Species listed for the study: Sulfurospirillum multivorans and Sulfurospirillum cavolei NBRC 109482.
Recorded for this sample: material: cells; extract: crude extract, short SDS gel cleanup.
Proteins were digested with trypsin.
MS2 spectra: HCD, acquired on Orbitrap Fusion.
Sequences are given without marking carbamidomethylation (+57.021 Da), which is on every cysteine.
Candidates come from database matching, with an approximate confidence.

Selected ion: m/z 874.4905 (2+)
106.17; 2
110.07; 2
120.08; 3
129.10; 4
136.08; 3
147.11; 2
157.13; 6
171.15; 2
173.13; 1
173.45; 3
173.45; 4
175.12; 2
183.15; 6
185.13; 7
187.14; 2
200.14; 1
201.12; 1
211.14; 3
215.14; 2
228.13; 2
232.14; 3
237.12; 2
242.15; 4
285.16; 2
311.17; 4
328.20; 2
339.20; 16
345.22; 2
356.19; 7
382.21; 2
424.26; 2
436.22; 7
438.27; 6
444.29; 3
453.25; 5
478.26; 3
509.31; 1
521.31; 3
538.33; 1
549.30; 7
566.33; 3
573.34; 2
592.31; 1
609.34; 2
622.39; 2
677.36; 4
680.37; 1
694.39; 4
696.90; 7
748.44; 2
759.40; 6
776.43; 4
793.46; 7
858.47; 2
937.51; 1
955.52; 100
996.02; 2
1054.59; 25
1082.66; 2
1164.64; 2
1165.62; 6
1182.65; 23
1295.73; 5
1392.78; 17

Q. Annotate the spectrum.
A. 157.13 -> a2, 175.12 -> y1, 183.15 -> int(PI-CO), 185.13 -> b2, 200.14 -> int(QV-CO), 211.14 -> int(PI), 228.13 -> int(QV), 232.14 -> y2, 242.15 -> b3, 285.16 -> int(LGN), 328.20 -> y3-NH3, 339.20 -> int(PIQ), 345.22 -> y3, 356.19 -> b4, 382.21 -> int(LGNP), 424.26 -> int(QVPV), 436.22 -> b5-NH3, 438.27 -> int(PIQV), 444.29 -> y4, 453.25 -> b5, 478.26 -> y9^2, 538.33 -> a6, 549.30 -> b6-NH3, 566.33 -> b6, 573.34 -> y5, 677.36 -> b7-NH3, 694.39 -> b7, 696.90 -> y13^2, 759.40 -> y7, 776.43 -> b8-NH3, 793.46 -> b8, 858.47 -> y8, 937.51 -> y9-H2O, 955.52 -> y9, 1054.59 -> y10, 1164.64 -> y11-H2O, 1165.62 -> y11-NH3, 1182.65 -> y11, 1295.73 -> y12, 1392.78 -> y13

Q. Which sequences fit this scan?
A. ALGNPIQVPVGEEVLGR (99%)

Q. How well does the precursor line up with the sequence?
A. By calculation the m/z is 874.4887, which means an error of +2.1 ppm.

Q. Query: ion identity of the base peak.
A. m/z 955.52: y9, the last 9 residues (PVGEEVLGR), charge 1+.

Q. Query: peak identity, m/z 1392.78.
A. Identity of m/z 1392.78: y13 - the last 13 residues (PIQVPVGEEVLGR), charge 1+.

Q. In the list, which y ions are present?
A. y1, y2, y3, y4, y5, y7, y8, y9, y10, y11, y12 and y13.